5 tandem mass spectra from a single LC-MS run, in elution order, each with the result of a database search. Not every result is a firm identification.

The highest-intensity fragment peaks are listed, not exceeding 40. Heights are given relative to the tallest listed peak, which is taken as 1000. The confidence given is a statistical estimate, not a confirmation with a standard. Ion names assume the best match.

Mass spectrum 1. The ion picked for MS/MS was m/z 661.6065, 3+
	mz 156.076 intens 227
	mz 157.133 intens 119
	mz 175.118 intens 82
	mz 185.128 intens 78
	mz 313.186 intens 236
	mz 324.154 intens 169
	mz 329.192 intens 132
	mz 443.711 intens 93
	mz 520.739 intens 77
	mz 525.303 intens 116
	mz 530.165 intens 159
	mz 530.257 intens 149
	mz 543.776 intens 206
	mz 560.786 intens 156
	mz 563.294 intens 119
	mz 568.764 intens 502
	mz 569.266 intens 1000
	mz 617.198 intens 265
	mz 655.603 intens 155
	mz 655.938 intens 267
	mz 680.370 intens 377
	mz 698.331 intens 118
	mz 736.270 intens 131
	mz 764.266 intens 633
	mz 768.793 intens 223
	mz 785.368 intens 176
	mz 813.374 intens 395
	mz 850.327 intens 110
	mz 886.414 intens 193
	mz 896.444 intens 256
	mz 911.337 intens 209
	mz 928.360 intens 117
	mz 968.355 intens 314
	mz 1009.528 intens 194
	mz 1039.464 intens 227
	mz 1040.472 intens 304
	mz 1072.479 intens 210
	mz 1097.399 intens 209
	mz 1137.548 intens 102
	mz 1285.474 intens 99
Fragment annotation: 443.711: y7²⁺; 530.165: b4; 617.198: b5; 655.603: precursor-H2O³⁺; 655.938: precursor-H2O³⁺ M+1; 698.331: y5; 736.270: a6; 764.266: b6; 768.793: b13²⁺; 785.368: y6; 850.327: b14²⁺; 886.414: y7; 911.337: b7; 968.355: b8; 1072.479: y9; 1097.399: b9; 1285.474: b11
Leading candidate: C(pyrocam)RDDSFFGETSHNYHK (prob. 70%)

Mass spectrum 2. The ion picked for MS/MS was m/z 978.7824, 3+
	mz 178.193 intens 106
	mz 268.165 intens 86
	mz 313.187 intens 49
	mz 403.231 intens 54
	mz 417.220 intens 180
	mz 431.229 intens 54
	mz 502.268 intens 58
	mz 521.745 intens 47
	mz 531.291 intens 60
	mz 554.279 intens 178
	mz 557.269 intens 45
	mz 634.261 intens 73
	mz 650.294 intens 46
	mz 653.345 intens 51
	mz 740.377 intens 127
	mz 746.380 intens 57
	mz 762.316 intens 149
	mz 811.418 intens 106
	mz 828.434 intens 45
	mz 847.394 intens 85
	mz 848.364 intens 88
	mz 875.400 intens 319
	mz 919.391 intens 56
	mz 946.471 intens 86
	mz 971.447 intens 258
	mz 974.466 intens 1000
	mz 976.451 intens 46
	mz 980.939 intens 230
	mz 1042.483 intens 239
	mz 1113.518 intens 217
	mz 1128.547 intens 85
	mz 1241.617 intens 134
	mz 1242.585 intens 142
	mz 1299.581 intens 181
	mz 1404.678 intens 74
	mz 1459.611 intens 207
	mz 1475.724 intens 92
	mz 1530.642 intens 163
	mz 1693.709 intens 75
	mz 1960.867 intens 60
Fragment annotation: 268.165: int PGL; 417.220: y4; 431.229: int PGLY; 502.268: int PGLYA; 521.745: y10²⁺; 554.279: y5; 557.269: y11²⁺; 634.261: b6; 650.294: y13²⁺; 653.345: y6; 740.377: y7; 762.316: b7; 811.418: y8; 875.400: b8; 946.471: a9; 971.447: y9; 974.466: b9; 980.939: y19²⁺; 1042.483: y10; 1113.518: y11; 1128.547: b11; 1241.617: b12; 1299.581: y13; 1404.678: b13; 1459.611: y14; 1475.724: b14; 1530.642: y15; 1693.709: y16; 1960.867: y19
Leading candidate: HVN(-nh3)GQDQIVPGLYAC(cam)GEAAC(cam)ASVHGANR (prob. 45%) or HVNGQ(-nh3)DQIVPGLYAC(cam)GEAAC(cam)ASVHGANR (prob. 20%)
The doubt is over which residue is modified.

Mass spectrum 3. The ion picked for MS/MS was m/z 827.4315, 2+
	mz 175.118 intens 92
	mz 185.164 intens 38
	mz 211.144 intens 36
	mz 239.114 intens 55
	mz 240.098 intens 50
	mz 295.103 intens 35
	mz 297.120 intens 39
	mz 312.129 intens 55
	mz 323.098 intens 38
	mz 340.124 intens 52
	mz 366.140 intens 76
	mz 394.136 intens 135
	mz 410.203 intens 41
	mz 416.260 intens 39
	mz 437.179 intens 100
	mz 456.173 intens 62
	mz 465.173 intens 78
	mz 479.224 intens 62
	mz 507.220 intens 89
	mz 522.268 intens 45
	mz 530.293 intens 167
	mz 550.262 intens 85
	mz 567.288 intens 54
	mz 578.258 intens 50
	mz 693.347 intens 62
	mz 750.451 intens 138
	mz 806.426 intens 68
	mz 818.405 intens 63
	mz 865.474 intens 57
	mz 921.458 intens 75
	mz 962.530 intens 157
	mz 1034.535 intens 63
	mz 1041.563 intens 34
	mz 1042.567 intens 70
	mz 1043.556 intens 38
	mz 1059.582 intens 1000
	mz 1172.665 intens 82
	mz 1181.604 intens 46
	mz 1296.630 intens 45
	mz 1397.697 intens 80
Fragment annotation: 175.118: y1; 211.144: int LP; 240.098: b3; 340.124: int AN(-nh3)NG; 394.136: b5-NH3; 465.173: b6-NH3; 530.293: y9²⁺; 578.258: b7-NH3; 750.451: y6; 865.474: y7; 962.530: y8; 1041.563: y9-H2O; 1059.582: y9; 1172.665: y10
Leading candidate: AAN(-nh3)NGALPPDLSYIVR (prob. 25%) or AANN(-nh3)GALPPDLSYIVR (prob. 15%)
The doubt is over which residue is modified.

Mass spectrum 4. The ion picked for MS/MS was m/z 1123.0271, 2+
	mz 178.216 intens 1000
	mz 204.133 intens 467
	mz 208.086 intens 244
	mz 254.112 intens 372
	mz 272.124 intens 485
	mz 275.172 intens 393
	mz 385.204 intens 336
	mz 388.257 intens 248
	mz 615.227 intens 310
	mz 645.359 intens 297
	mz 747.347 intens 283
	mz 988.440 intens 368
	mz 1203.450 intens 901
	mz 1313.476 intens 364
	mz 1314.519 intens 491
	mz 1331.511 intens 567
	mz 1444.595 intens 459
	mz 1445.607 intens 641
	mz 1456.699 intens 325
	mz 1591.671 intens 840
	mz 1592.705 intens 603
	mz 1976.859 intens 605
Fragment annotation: 204.133: y2; 254.112: int PSS-H2O; 272.124: int PSS; 275.172: y3; 385.204: int IPSS; 388.257: y4; 645.359: int PSSLFL; 747.347: y7; 988.440: y18²⁺; 1203.450: y11; 1331.511: y12; 1444.595: y13; 1445.607: y13 M+1; 1591.671: y14
Leading candidate: GVIPSSLFLQD(-h2o)DEDDDELAGK (prob. 10%) or GVIPSSLFLQDD(-h2o)EDDDELAGK (prob. 10%) or GVIPSSLFLQDDED(-h2o)DDELAGK (prob. 10%)
The doubt is over which residue is modified.

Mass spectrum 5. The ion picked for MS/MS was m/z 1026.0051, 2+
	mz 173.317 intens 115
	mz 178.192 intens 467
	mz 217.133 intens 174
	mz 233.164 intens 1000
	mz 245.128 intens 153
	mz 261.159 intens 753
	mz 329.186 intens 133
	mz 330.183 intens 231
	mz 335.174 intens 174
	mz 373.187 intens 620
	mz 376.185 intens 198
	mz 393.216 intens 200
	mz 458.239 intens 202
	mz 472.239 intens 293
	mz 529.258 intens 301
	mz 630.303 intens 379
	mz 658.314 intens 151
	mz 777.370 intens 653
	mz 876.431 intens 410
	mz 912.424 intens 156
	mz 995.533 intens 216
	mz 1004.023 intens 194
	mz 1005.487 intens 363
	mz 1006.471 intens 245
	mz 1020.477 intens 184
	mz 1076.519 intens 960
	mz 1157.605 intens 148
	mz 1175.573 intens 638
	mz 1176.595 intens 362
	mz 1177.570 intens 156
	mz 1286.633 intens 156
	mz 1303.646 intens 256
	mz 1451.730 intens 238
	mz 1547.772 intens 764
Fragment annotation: 217.133: int PF-CO; 233.164: a2; 245.128: int PF; 261.159: b2; 335.174: y3; 373.187: int QPF; 376.185: b3; 472.239: y4; 529.258: y5; 630.303: y6; 777.370: y7; 876.431: b7; 1005.487: y9; 1076.519: y10; 1175.573: b10; 1286.633: y12-NH3; 1303.646: y12; 1547.772: y14
Leading candidate: FLS(fo)QPFQVAEVFTGHMGK (prob. 85%)
Chemical formula: C95H139N23O26S | Calculated monoisotopic mass: 2049.9982 Da | Protein: ATP synthase F(1) complex subunit beta, mitochondrial (ATP5F1B, P06576)

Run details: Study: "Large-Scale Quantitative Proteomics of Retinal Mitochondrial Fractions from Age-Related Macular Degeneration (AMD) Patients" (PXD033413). The sample was obtained from Homo sapiens. Conditions of this sample: material: retinal pigment epithelium, organelle-enriched fraction; clinical group: early AMD (Minnesota Grading System stage 2). Protein digestion was performed with trypsin. Acquisition was done on Orbitrap Fusion Lumos.